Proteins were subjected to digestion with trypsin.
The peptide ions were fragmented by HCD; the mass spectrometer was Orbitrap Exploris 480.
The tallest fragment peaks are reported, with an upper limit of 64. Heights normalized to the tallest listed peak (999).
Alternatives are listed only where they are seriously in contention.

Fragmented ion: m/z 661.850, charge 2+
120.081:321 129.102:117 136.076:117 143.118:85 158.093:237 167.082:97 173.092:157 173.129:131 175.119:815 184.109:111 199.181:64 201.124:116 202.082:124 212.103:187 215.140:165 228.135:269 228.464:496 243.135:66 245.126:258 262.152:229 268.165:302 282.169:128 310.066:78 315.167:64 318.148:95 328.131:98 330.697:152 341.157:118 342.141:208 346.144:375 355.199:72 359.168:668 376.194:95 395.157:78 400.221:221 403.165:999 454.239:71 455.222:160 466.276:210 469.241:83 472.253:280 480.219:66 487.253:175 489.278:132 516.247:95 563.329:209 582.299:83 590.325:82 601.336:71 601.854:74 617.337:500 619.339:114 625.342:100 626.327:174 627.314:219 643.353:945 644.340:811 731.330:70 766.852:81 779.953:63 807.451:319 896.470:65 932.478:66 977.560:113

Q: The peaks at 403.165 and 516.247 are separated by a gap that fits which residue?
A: Gap: 113.082 | Match: leucine or isoleucine (L/I) | Residue mass: 113.084

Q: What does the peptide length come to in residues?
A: 12 residues long.

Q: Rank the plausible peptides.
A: (ac)-CSLGLFPPPPPR (99%)

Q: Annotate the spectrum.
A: 120.081: imm F, 158.093: y1-NH3, 175.119: y1, 318.148: a3, 328.131: b3-H2O, 330.697: y6++, 346.144: b3, 403.165: b4, 466.276: y4, 489.278: y9++, 516.247: b5, 563.329: y5, 643.353: y6-NH3, 807.451: y7, 977.560: y9

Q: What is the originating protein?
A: Aladin (AAAS, Q9NRG9), residues 2 to 13.

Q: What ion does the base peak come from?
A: What appears at m/z 403.165 is b4, namely the first 4 residues (CSLG), charge 1+.

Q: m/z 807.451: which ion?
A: It is y7 at m/z 807.451: the last 7 residues (FPPPPPR), charge 1+.